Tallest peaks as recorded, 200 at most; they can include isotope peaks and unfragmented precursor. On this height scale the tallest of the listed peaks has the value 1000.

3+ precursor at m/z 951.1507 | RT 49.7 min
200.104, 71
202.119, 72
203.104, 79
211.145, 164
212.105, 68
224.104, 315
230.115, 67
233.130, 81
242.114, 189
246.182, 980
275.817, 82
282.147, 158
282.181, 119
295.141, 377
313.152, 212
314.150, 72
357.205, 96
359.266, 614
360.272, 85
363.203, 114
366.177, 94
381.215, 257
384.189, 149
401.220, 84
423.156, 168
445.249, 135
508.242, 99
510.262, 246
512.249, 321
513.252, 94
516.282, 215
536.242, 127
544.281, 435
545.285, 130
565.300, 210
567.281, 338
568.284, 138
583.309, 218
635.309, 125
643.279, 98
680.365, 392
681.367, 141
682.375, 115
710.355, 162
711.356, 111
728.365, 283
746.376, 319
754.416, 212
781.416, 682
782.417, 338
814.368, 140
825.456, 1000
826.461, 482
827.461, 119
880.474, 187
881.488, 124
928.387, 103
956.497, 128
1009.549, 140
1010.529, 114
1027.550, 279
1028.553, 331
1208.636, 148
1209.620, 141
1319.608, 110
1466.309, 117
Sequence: TTPPSVYPLAPGSAAQTNSMVTLGC[Trioxidation]LVK
Reliability: 40%
Assignments:
| m/z | ion |
|---|---|
| 246.182 | y2 +VK |
| 359.266 | y3 +L |
| 510.262 | y4 +C[Trioxidation] |
| 567.281 | y5 +G |
| 680.365 | y6 +L |
| 781.416 | y7 +T |
| 880.474 | y8 +V |
| 203.104 | b2 +TT |
| 583.309 | b6 |
| 746.376 | b7 +Y |
| 1027.550 | b10 +PLA |
| 282.147 | b3-H2O |
| 565.300 | b6-H2O |
| 728.365 | b7-H2O |
| 1009.549 | b10-H2O |
| 200.104 | int. AQ |
| 202.119 | int. QT-CO |
| 211.145 | int. PL |
| 212.105 | int. QT-H2O |
| 224.104 | int. PGS-H2O |
| 230.115 | int. QT |
| 242.114 | int. PGS |
| 282.181 | int. PLA |
| 313.152 | int. APGS |
| 381.215 | int. PPSV |
| 384.189 | int. PGSAA |
| 423.156 | int. TLGC[Trioxidation] |
| 445.249 | int. YPLA |
| 512.249 | int. PGSAAQ |
| 544.281 | int. PPSVY |
| 360.272 | y3 13C |
| 513.252 | int. PGSAAQ 13C |
| 545.285 | int. PPSVY 13C |
| 568.284 | y5 13C |
| 681.367 | y6 13C |
| 682.375 | y6 13C2 |
| 782.417 | y7 13C |
| 1028.553 | b10 13C |

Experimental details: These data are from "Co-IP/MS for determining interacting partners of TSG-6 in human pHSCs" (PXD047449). Species sampled: Homo sapiens. Conditions of this sample: material: primary hepatic stellate cells; treatment: recombinant His-tagged TSG-6; time: 2 h; extract: anti-His tag co-immunoprecipitation. Digest: trypsin. The peptide ions were fragmented by HCD; the mass spectrometer was Orbitrap Fusion.